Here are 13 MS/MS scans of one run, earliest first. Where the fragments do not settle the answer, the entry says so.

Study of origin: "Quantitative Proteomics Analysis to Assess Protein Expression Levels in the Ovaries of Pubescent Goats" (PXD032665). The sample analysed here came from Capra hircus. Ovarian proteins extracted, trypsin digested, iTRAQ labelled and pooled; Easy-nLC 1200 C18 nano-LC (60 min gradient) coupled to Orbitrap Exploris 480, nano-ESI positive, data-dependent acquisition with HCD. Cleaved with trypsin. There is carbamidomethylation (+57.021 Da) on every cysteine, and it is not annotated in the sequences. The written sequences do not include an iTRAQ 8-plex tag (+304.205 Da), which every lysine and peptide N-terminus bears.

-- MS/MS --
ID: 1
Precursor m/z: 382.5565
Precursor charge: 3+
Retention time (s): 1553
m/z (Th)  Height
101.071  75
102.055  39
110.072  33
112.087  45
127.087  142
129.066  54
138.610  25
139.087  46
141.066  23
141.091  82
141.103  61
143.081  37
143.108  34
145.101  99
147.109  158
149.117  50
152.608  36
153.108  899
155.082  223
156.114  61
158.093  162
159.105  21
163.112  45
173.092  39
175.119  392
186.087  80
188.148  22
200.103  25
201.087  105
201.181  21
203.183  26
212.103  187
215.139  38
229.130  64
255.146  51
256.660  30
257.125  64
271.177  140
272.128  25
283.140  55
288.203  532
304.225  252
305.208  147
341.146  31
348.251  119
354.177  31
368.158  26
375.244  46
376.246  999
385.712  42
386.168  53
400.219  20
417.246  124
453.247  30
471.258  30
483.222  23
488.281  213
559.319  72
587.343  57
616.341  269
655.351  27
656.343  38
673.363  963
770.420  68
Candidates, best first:
#1 APGGAAELR (prob. 0.99)
Matched intensity: 68%; Precursor neutral mass: 1144.648 Da
Annotated peaks:
b1 376.246
y7 673.363
y2 288.203
y1 175.119
y6 616.341
int PG 155.082
y4 488.281
int PGG 212.103
y1-NH3 158.093
int PG-CO 127.087
y2-NH3 271.177
y3 417.246
a1 348.251
int AE 201.087
int GGA 186.087
int GA-CO 101.071
y5 559.319
y8 770.420
int GGAA 257.125
b4 587.343
int PGGA 283.140
int GA 129.066
imm. R-NH3 112.087
y8 2+ 385.712
imm. E 102.055
int AE-CO 173.092
y7-NH3 656.343
int AA 143.081
int PGGAA 354.177
y4-NH3 471.258
y7-H2O 655.351
int GAA 200.103
int PGGAAE 483.222
y3-NH3 400.219

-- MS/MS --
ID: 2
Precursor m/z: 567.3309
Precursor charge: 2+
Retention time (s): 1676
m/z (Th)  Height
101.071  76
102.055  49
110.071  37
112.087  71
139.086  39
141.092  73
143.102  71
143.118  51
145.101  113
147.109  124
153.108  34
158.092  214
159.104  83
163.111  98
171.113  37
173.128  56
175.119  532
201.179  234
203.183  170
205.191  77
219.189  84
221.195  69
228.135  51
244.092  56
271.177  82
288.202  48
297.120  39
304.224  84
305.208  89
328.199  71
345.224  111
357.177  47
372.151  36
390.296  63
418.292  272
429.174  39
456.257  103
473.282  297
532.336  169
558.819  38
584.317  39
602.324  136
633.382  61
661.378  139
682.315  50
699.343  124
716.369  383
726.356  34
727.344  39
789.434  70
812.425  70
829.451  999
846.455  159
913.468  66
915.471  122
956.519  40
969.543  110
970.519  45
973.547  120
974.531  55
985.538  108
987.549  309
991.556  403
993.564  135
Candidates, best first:
#1 LNEQGLR (prob. 0.99)
Matched intensity: 45%; Protein: Collagen alpha-2(VI) chain (COL6A2, A0A8C2NYL9); Precursor neutral mass: 1132.647 Da
Annotated peaks:
y1 175.119
y6 716.369
y4 473.282
b1 418.292
y1-NH3 158.092
b2 532.336
b5 846.455
b3 661.378
y5 602.324
y6-NH3 699.343
y3 345.224
y4-NH3 456.257
y2-NH3 271.177
imm. Q 101.071
imm. R-NH3 112.087
y3-NH3 328.199
b4 789.434
a1 390.296
a3 633.382
int NE 244.092
int GL-CO 143.118
imm. E 102.055
y2 288.202
y5-H2O 584.317
int NEQG 429.174
precursor-NH3 2+ 558.819
int GL 171.113
int NEQ 372.151

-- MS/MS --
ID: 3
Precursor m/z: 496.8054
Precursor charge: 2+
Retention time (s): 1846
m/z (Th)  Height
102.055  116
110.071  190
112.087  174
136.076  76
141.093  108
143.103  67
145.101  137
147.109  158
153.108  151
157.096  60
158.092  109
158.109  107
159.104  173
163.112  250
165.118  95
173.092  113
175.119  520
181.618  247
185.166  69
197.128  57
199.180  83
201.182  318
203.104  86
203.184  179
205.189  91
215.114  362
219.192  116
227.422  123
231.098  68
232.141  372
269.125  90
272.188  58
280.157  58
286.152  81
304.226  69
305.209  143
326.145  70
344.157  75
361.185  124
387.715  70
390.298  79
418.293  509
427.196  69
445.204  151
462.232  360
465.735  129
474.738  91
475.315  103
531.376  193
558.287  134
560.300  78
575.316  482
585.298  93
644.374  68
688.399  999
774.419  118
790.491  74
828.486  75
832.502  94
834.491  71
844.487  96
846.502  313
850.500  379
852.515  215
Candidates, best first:
#1 IIGMAAI (prob. 0.40)
#2 LLGMAAL (prob. 0.40)
#3 other (prob. 0.20)
Leucine and isoleucine cannot be told apart here.
Precursor neutral mass: 991.596 Da
Annotated peaks (top candidate):
b1 418.293
y6 575.316
y5 462.232
b2 531.376
cleaved tag 305.209
a1 390.298

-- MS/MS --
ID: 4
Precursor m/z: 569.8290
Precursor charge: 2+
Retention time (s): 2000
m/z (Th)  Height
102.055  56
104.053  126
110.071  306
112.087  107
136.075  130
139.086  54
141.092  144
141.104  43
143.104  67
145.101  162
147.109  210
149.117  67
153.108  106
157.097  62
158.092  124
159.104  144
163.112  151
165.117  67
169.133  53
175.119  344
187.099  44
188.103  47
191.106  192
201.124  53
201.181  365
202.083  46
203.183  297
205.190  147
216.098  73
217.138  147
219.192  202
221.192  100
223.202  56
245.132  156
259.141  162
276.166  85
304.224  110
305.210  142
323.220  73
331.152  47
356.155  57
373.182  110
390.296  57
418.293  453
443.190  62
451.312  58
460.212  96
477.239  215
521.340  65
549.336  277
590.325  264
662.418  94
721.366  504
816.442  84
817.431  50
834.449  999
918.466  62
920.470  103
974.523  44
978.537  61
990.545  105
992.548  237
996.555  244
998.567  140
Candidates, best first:
#1 LMISNTR (prob. 0.95)
Matched intensity: 34%; Precursor neutral mass: 1137.643 Da
Annotated peaks:
y6 721.366
b1 418.293
y1 175.119
b2 549.336
y5 590.325
y4 477.239
y2-NH3 259.141
cleaved tag 305.210
imm. M 104.053
y1-NH3 158.092
y3-NH3 373.182
imm. R-NH3 112.087
y4-NH3 460.212
b3 662.418
y2 276.166
a2 521.340
a1 390.296

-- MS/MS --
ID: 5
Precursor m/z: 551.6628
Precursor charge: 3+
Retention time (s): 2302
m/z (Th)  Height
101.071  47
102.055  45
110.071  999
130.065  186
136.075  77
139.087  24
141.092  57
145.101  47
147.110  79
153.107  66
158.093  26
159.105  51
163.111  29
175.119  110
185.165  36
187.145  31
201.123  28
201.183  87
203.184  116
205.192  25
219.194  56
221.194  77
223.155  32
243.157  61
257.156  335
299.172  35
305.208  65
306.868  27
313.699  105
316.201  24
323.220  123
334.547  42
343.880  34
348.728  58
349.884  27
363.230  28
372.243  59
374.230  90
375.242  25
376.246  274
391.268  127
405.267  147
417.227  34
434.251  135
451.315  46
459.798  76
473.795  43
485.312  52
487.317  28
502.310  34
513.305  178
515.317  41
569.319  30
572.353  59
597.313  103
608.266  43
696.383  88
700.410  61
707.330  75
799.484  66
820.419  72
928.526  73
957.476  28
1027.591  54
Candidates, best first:
#1 AHLVEVQGLQVR (prob. 0.99)
Matched intensity: 47%; Precursor neutral mass: 1651.967 Da
Annotated peaks:
imm. H 110.071
b2 2+ 257.156
b1 376.246
b2 513.305
y1 175.119
b3 2+ 313.699
y8 928.526
y7 799.484
y6 700.410
y5 572.353
y9 1027.591
a2 485.312
imm. Q 101.071
imm. E 102.055
int QGL 299.172
b4 2+ 363.230
y1-NH3 158.093

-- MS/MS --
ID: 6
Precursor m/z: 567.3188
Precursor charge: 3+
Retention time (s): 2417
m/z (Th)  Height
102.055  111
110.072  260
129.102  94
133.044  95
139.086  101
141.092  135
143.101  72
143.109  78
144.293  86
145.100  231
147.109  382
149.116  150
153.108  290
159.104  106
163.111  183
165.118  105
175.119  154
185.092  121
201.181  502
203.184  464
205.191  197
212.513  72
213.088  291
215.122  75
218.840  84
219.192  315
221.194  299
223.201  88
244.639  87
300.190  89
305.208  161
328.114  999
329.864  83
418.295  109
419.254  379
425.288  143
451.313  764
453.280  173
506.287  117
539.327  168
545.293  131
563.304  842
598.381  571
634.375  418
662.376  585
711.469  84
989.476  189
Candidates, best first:
#1 NSGVPDDIFK (prob. 0.99)
Matched intensity: 45%; Precursor neutral mass: 1698.935 Da
Annotated peaks:
int PDD 328.114
b3 563.304
y1 451.313
b4 662.376
y2 598.381
a4 634.375
b1 419.254
b7 989.476
b3-H2O 545.293
b2 506.287
y3 711.469

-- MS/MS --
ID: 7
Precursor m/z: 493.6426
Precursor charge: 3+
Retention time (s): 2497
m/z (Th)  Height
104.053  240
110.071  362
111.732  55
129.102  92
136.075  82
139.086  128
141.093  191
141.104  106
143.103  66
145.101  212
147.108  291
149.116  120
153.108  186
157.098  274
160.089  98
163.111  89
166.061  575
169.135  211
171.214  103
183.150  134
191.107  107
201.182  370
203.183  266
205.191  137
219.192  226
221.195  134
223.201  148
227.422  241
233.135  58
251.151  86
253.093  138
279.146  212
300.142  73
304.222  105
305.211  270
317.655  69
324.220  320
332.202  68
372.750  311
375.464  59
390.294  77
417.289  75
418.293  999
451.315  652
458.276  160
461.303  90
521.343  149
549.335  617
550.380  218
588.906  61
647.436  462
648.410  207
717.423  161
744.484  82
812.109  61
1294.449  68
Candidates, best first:
#1 LMVSPPVK (prob. 0.99)
Matched intensity: 43%; Precursor neutral mass: 1477.906 Da
Annotated peaks:
b1 418.293
y1 451.315
b2 549.335
y3 647.436
y3 2+ 324.220
y4 2+ 372.750
cleaved tag 305.211
imm. M 104.053
y2 550.380
b3 648.410
b4-H2O 717.423
a2 521.343
y4 744.484
a1 390.294

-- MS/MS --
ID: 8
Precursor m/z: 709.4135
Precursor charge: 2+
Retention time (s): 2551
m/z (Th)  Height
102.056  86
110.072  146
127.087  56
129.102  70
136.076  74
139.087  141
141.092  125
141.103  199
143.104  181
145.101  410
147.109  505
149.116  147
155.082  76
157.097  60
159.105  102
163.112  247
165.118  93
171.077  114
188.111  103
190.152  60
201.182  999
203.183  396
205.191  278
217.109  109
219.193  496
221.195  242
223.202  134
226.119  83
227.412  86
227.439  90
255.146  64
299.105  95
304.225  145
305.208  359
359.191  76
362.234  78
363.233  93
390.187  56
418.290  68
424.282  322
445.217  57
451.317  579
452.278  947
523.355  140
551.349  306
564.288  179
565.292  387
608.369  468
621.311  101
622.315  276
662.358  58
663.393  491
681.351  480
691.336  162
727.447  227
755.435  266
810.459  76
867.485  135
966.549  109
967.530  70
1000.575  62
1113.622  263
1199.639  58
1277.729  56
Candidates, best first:
#1 FVGFPDK (prob. 0.98)
Matched intensity: 30%; Protein: Hyaluronan and proteoglycan link protein 1 (HAPLN1, A0A452FU44); Precursor neutral mass: 1416.812 Da
Annotated peaks:
b1 452.278
y1 451.317
y3 663.393
b3 608.369
a1 424.282
b2 551.349
b4 755.435
a2 523.355
y5 867.485
y6 966.549
y4 810.459
b6 967.530

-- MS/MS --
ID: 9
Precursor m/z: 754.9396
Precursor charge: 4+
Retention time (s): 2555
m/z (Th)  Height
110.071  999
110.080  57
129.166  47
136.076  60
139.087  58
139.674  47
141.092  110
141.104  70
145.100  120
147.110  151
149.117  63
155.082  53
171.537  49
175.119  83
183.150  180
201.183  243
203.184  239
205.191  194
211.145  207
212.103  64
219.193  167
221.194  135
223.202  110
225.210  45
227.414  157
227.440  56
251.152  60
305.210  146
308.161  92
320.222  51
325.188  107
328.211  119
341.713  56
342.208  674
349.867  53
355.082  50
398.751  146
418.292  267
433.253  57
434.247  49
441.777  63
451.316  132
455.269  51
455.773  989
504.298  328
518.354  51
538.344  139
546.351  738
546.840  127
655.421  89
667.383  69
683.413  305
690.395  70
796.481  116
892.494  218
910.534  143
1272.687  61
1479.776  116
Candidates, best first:
#1 LQHINPLLPACLNKEESK (prob. 0.99)
Matched intensity: 64%; Precursor neutral mass: 3015.729 Da
Annotated peaks:
imm. H 110.071
b5 2+ 455.773
b2 546.351
b3 2+ 342.208
b6 2+ 504.298
b3 683.413
b1 418.292
y10 2+ 892.494
int PL 211.145
int PL-CO 183.150
cleaved tag 305.210
b4 2+ 398.751
b5 910.534
y2 538.344
y1 451.316
b4 796.481
y3-H2O 2+ 325.188
a3 655.421
y3 667.383
int NP 212.103
a2 518.354

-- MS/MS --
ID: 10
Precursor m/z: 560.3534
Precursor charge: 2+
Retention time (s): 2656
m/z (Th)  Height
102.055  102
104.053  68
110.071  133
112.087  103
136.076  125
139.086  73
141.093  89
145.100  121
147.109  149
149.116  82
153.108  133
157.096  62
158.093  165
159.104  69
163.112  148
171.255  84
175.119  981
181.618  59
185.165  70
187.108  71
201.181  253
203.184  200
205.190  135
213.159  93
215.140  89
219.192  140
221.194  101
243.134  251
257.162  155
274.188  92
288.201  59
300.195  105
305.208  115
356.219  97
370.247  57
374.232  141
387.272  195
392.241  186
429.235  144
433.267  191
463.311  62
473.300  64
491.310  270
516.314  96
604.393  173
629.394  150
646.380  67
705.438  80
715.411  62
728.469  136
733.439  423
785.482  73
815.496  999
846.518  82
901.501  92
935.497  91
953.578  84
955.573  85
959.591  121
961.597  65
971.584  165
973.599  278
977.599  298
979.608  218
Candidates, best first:
#1 SVLELVR (prob. 0.99)
Matched intensity: 36%; Precursor neutral mass: 1118.692 Da
Annotated peaks:
y1 175.119
b4 733.439
b2 491.310
y3 387.272
b1 392.241
b3 604.393
y1-NH3 158.093
y2-NH3 257.162
y5 629.394
y6 728.469
imm. R-NH3 112.087
imm. E 102.055
y6-NH3 2+ 356.219
y4 516.314
y2 274.188
b5 846.518
b2-H2O 473.300
a2 463.311
y3-NH3 370.247

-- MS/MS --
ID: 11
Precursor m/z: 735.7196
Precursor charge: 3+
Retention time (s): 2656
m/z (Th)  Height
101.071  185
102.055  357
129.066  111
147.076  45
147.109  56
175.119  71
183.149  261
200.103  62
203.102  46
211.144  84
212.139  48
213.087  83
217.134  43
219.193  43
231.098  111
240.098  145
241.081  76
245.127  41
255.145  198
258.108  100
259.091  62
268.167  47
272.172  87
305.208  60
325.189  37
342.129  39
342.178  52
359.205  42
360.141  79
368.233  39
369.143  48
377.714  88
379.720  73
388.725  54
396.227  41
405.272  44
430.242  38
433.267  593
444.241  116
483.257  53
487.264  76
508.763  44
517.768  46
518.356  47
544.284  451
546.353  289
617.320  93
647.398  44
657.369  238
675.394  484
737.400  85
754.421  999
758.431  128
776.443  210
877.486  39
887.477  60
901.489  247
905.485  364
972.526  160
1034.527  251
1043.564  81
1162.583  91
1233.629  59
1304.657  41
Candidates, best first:
#1 QLETEEQAAFPLGGASPR (prob. 0.99)
Matched intensity: 91%; Precursor neutral mass: 2204.137 Da
Annotated peaks:
y8 754.421
b1 433.267
b3 675.394
y6 544.284
b5 905.485
imm. E 102.055
b2 546.353
int PL-CO 183.149
b6 1034.527
y9 901.489
y7 657.369
b4 776.443
y2-NH3 255.145
imm. Q 101.071
y10 972.526
int EQ-H2O 240.098
b4-H2O 758.431
int GA 129.066
int ET 231.098
int EQ 258.108
b7 1162.583
y8 2+ 377.714
y2 272.172
y8-NH3 737.400
int PL 211.144
int ET-H2O 213.087
y11 1043.564
int ETE 360.141
int EE-H2O 241.081
y5 487.264
y1 175.119
int QA 200.103
int EE 259.091
b5-H2O 887.477
b8 1233.629
int PLGGAS 483.257
y3-NH3 342.178
int PLG 268.167
a2 518.356
int ET-CO 203.102
a1 405.272
a3 647.398
int FP-CO 217.134
y3 359.205
int FP 245.127
b9 1304.657
int PLGGA 396.227
int ETE-H2O 342.129
y4 430.242
int PLGG 325.189

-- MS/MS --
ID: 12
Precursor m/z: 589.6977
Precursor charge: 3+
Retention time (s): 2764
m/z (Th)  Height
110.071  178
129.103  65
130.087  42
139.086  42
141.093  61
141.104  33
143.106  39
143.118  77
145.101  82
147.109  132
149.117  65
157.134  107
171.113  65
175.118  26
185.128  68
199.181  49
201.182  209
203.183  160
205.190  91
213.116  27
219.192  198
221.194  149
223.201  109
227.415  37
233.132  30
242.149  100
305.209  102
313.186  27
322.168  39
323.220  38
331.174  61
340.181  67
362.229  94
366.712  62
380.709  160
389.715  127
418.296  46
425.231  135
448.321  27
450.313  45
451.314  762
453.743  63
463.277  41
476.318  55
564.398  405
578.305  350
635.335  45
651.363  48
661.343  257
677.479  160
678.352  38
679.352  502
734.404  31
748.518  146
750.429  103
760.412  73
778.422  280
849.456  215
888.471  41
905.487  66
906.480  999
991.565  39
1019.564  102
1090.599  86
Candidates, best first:
#1 GTDTVAGIALIK (prob. 0.99)
Matched intensity: 64%; Precursor neutral mass: 1766.071 Da
Annotated peaks:
b7 906.480
y1 451.314
b4 679.352
y2 564.398
b3 578.305
b5 778.422
b4-H2O 661.343
b6 849.456
y3 677.479
y4 748.518
int IA-CO 157.134
a5 750.429
cleaved tag 305.209
b8 1019.564
int AGI 242.149
b1 362.229
b9 1090.599
int VA-CO 143.118
b5-H2O 760.412
int IA 185.128
int VA 171.113
b2 463.277
b7-H2O 888.471
a8 991.565
int AGIA 313.186

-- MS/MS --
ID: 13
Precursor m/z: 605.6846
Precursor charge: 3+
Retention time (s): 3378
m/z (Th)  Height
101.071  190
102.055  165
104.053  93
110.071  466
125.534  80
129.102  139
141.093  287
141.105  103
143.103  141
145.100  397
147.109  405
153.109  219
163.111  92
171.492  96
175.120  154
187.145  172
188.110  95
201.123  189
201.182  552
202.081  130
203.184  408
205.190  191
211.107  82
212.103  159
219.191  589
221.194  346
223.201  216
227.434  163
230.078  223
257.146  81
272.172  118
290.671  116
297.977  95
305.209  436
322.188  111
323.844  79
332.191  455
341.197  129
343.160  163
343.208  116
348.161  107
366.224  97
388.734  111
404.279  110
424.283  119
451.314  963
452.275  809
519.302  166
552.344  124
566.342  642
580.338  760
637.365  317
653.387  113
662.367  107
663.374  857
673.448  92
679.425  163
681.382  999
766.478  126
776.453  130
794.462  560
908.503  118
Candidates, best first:
#1 FQTLINDLDK (prob. 0.95)
Matched intensity: 45%; Protein: Disheveled-associated activator of morphogenesis 1 (DAAM1, A0A452DMB7); Precursor neutral mass: 1814.032 Da
Annotated peaks:
b3 681.382
y1 451.314
b3-H2O 663.374
b1 452.275
b2 580.338
y2 566.342
b4 794.462
cleaved tag 305.209
imm. Q 101.071
y3 679.425
int IND 343.160
b4-H2O 776.453
a2 552.344
a1 424.283
y5 908.503
a3 653.387